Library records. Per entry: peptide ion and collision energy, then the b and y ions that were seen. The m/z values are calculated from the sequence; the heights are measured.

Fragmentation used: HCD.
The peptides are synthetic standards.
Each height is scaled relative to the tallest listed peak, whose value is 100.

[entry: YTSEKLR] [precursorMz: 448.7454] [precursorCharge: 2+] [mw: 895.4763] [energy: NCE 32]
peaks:
175.119 | 25 <y_1>
265.118 | 9 <b_2>
288.203 | 7 <y_2>
316.690 | 16 <y_5++>
367.214 | 33 <y_6++>
416.298 | 19 <y_3>
545.341 | 15 <y_4>
632.373 | 100 <y_5>
733.420 | 48 <y_6>

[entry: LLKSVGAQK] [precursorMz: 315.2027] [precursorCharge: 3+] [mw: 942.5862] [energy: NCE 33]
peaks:
147.113 | 42 <y_1>
173.608 | 2 <y_3++>
227.175 | 11 <b_2>
275.171 | 24 <y_2>
346.208 | 17 <y_3>
355.270 | 2 <b_3>
359.216 | 12 <y_7++>
403.230 | 72 <y_4>
442.302 | 7 <b_4>
502.298 | 18 <y_5>
589.330 | 100 <y_6>
717.425 | 16 <y_7>

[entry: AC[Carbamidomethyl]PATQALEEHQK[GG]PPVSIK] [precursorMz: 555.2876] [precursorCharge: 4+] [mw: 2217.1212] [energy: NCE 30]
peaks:
147.113 | 14 <y_1>
232.075 | 51 <b_2>
260.197 | 6 <y_2>
329.128 | 3 <b_3>
347.229 | 14 <y_3>
400.165 | 9 <b_4>
501.213 | 5 <b_5>
506.947 | 5 <y_12+++>
574.333 | 13 <y_9++>
629.271 | 3 <b_6>
638.854 | 24 <y_10++>
640.403 | 44 <y_6>
663.025 | 100 <y_17+++>
700.308 | 11 <b_7>
703.375 | 44 <y_11++>
716.369 | 30 <y_18+++>
759.917 | 58 <y_12++>
795.436 | 54 <y_13++>
859.465 | 13 <y_14++>
882.541 | 7 <y_7>
909.989 | 42 <y_15++>
945.508 | 24 <y_16++>
1010.599 | 5 <y_8>

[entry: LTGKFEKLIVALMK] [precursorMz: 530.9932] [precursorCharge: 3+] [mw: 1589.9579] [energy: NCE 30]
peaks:
147.113 | 17 <y_1>
215.139 | 33 <b_2>
278.153 | 24 <y_2>
391.237 | 10 <y_3>
402.734 | 4 <b_7++>
459.276 | 18 <b_8++>
462.274 | 19 <y_4>
515.818 | 8 <b_9++>
561.343 | 51 <y_5>
596.362 | 13 <y_10++>
600.871 | 7 <b_11++>
657.413 | 6 <b_12++>
660.410 | 6 <y_11++>
674.427 | 45 <y_6>
676.366 | 12 <b_6>
688.920 | 90 <y_12++>
739.444 | 100 <y_13++>
787.511 | 20 <y_7>
804.461 | 19 <b_7>
915.606 | 7 <y_8>
917.545 | 10 <b_8>
1191.717 | 4 <y_10>

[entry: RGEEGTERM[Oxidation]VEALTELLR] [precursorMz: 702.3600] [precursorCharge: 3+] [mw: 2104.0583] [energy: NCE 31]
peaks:
175.119 | 100 <y_1>
288.203 | 7 <y_2>
343.172 | 13 <b_3>
401.287 | 61 <y_3>
458.218 | 60 <b_8++>
472.215 | 29 <b_4>
531.735 | 14 <b_9++>
630.284 | 9 <b_6>
631.377 | 42 <y_5>
645.791 | 30 <b_11++>
673.877 | 43 <y_11++>
744.461 | 30 <y_6>
759.327 | 31 <b_7>
815.499 | 79 <y_7>
817.433 | 59 <y_14++>
852.896 | 100 <b_15++>
881.954 | 14 <y_15++>
909.439 | 39 <b_16++>
944.541 | 51 <y_8>
946.475 | 12 <y_16++>
965.981 | 44 <b_17++>
974.986 | 33 <y_17++>
1043.609 | 13 <y_9>

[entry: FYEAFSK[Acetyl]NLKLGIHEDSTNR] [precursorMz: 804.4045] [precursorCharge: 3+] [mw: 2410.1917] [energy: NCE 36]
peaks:
175.119 | 28 <y_1>
311.139 | 57 <b_2>
429.689 | 14 <y_7++>
440.182 | 21 <b_3>
477.242 | 61 <y_4>
592.269 | 36 <y_5>
635.331 | 10 <y_11++>
721.311 | 35 <y_6>
748.894 | 8 <y_13++>
833.947 | 6 <y_14++>
858.370 | 53 <y_7>
877.463 | 26 <y_15++>
950.997 | 10 <y_16++>
971.454 | 8 <y_8>
986.516 | 19 <y_17++>
1028.476 | 100 <y_9>
1029.468 | 25 <b_8>
1051.037 | 9 <y_18++>
1141.560 | 80 <y_10>
1142.552 | 16 <b_9>
1269.655 | 49 <y_11>
1270.647 | 11 <b_10>
1382.739 | 7 <y_12>
1496.782 | 7 <y_13>

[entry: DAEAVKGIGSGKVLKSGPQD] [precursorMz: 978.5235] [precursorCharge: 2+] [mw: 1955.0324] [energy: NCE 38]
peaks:
134.045 | 1 <y_1>
187.071 | 47 <b_2>
262.103 | 7 <y_2>
316.114 | 100 <b_3>
359.156 | 37 <y_3>
387.151 | 90 <b_4>
416.178 | 9 <y_4>
486.219 | 11 <b_5>
503.210 | 7 <y_5>
586.817 | 1 <y_12++>
631.305 | 25 <y_6>
643.359 | 2 <y_13++>
671.336 | 18 <b_7>
671.870 | 2 <y_14++>
735.917 | 9 <y_15++>
744.389 | 16 <y_7>
784.420 | 4 <b_8>
820.970 | 1 <y_17++>
843.457 | 7 <y_8>
971.552 | 3 <y_9>
1028.573 | 3 <y_10>
1113.590 | 2 <b_12>
1115.605 | 3 <y_11>
1172.627 | 12 <y_12>
1212.658 | 2 <b_13>
1285.711 | 3 <y_13>
1325.742 | 4 <b_14>
1342.733 | 12 <y_14>
1453.837 | 2 <b_15>
1470.828 | 8 <y_15>
1569.896 | 2 <y_16>

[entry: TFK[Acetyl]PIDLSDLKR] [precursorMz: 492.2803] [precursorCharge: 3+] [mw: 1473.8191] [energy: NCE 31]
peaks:
175.119 | 15 <y_1>
208.653 | 7 <y_3++>
249.123 | 11 <b_2>
303.214 | 5 <y_2>
309.682 | 7 <y_5++>
366.224 | 11 <y_6++>
416.298 | 17 <y_3>
419.229 | 27 <b_3>
423.738 | 8 <y_7++>
480.280 | 10 <y_8++>
516.282 | 2 <b_4>
528.806 | 100 <y_9++>
531.325 | 19 <y_4>
613.859 | 62 <y_10++>
618.357 | 46 <y_5>
629.366 | 2 <b_5>
687.393 | 1 <y_11++>
731.441 | 21 <y_6>
744.393 | 4 <b_6>
846.468 | 75 <y_7>
959.552 | 22 <y_8>
1056.605 | 20 <y_9>

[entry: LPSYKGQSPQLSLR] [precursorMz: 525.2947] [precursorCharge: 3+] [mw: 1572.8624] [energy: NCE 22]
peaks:
211.144 | 27 <b_2>
357.219 | 64 <y_6++>
375.235 | 9 <y_3>
543.783 | 9 <b_10++>
682.370 | 100 <y_12++>
713.430 | 9 <y_6>
730.896 | 91 <y_13++>

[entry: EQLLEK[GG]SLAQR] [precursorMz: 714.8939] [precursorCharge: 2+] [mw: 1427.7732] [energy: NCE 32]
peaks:
175.119 | 12 <y_1>
258.108 | 54 <b_2>
303.178 | 13 <y_2>
371.193 | 28 <b_3>
374.215 | 28 <y_3>
408.738 | 4 <y_6++>
473.259 | 4 <y_7++>
484.277 | 4 <b_4>
487.299 | 16 <y_4>
529.801 | 10 <y_8++>
574.331 | 59 <y_5>
586.343 | 8 <y_9++>
613.319 | 2 <b_5>
816.469 | 65 <y_6>
855.457 | 1 <b_6>
945.511 | 100 <y_7>
1058.595 | 84 <y_8>
1171.679 | 49 <y_9>